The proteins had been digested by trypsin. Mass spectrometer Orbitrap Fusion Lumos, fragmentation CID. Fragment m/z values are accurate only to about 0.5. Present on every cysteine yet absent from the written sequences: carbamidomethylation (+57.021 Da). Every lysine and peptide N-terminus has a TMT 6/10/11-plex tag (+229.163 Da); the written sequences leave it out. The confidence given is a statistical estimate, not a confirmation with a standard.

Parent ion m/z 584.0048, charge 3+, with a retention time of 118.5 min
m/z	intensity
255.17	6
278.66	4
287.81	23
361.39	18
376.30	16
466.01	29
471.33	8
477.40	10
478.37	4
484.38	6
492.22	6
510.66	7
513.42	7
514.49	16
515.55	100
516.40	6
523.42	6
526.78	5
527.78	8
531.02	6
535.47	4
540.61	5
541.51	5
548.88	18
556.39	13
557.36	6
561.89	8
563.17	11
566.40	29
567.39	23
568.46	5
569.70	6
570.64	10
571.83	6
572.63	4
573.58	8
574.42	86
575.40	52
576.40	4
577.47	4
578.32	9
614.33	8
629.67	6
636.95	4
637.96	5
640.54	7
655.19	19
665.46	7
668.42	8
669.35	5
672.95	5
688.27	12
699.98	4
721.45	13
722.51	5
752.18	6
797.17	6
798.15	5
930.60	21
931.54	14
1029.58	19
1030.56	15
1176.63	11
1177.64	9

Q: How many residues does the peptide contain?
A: 11 residues long.

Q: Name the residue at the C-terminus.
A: Lysine, K.

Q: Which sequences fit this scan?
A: ELDTIEVFPTK (0.99)

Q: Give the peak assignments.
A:
mz,ion
376.30,y1
477.40,y2
574.42,y3
287.81,y3(2+)
721.45,y4
361.39,y4(2+)
930.60,b6
466.01,b6(2+)
1029.58,b7
515.55,b7(2+)
1176.63,b8
556.39,y3-18
573.58,y8-18(2+)
688.27,b4 or b10(2+)
578.32,parent-18(3+)
478.37,y2 13C
722.51,y4 13C
931.54,b6 13C
1030.56,b7 13C
1177.64,b8 13C

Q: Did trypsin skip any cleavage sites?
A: None were missed.

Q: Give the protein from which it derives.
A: Alpha/beta hydrolase domain-containing protein 17A (ABHD17A, Q96GS6), residues 82 to 92.

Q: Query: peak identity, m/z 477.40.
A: m/z 477.40 is labelled y2, which refers to the last 2 residues (TK), charge 1+.